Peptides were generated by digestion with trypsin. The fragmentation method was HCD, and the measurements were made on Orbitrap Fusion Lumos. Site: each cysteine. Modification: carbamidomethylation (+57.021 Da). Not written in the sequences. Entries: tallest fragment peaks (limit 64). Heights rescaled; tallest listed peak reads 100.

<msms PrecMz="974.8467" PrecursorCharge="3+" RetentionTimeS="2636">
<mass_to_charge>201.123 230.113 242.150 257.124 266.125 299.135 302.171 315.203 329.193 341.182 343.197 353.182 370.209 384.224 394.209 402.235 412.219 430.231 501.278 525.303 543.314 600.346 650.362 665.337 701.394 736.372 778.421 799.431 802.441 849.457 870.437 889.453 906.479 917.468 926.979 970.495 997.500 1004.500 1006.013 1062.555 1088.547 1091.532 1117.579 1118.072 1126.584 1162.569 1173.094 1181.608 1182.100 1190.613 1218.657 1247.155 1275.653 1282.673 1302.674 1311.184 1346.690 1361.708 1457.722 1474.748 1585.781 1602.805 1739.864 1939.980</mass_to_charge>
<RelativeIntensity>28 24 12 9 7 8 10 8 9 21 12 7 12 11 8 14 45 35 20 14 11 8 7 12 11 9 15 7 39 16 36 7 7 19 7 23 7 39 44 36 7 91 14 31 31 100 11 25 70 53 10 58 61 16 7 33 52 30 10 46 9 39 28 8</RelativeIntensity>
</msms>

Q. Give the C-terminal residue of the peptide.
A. It is arginine (R).

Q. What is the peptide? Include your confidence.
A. {"SLTGAIQQIASLHQQALASSDTTVATGPR": "99%"}

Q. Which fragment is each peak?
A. 1162.569 = y12; 1091.532 = y11; 1182.100 = y23-NH3^2; 1275.653 = y13; 1247.155 = b25^2; 1190.613 = y23^2; 1346.690 = y14; 1474.748 = y15; 412.219 = b5-H2O; 1006.013 = y20^2; 1602.805 = y16; 802.441 = y8; 1004.500 = y10; 1062.555 = y21^2; 870.437 = y17^2; 430.231 = b5; 1311.184 = y26^2; 1126.584 = y22^2; 1118.072 = y22-NH3^2; 1361.708 = y27^2; 1739.864 = y17; 201.123 = b2; 1181.608 = y23-H2O^2; 230.113 = internal TGA; 970.495 = y19^2; 341.182 = b4-H2O; 501.278 = y5; 917.468 = y9; 1282.673 = y25^2; 402.235 = a5; 525.303 = b6-H2O; 1117.579 = y22-H2O^2; 665.337 = y14-NH3^2; 242.150 = internal IQ; 343.197 = internal LTGA; 370.209 = internal IQQ; 701.394 = y7; 384.224 = internal QALA; 543.314 = b6; 302.171 = b3; 1457.722 = y15-NH3; 257.124 = internal QQ; 1585.781 = y16-NH3; 329.193 = y3; 600.346 = y6; 1939.980 = y19; 266.125 = internal HQ; 926.979 = y18^2; 1302.674 = y26-NH3^2; 997.500 = y20-NH3^2; 799.431 = b8

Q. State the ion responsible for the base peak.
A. m/z 1162.569 is y12: the last 12 residues (ASSDTTVATGPR), charge 1+.

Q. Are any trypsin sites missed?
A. Zero missed sites.